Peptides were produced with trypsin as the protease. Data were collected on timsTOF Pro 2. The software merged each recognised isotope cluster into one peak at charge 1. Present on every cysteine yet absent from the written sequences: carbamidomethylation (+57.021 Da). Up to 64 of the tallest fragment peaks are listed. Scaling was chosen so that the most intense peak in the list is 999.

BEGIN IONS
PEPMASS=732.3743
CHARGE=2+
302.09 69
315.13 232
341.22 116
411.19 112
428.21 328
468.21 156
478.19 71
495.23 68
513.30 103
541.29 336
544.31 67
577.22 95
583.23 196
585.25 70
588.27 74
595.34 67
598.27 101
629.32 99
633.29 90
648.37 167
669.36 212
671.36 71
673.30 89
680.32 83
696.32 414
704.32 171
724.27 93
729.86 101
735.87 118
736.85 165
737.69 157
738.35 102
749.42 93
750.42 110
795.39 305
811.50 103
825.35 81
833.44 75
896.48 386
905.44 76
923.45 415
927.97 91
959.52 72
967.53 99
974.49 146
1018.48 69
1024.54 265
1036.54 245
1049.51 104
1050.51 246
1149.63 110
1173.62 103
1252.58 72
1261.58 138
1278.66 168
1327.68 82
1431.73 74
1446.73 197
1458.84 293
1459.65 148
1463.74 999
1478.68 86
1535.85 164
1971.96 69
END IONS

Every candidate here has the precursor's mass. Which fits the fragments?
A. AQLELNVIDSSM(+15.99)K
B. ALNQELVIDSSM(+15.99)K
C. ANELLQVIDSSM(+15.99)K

Answer C: ANELLQVIDSSM(+15.99)K. In terms of matched b and y ions, the counts are 5 for A, 5 for B and 12 for C.

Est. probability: 99%
Interpreted peaks:
mz,ion
1463.74,precursor
923.45,y8
696.32,y6
541.29,b5
428.21,b4
795.39,y7
1036.54,y9
315.13,b3
669.36,b6
583.23,y5
1278.66,y11
468.21,y4
341.22,int(LQV)
411.19,b4-NH3
750.42,b7-H2O
1149.63,y10
513.30,a5
905.44,y8-H2O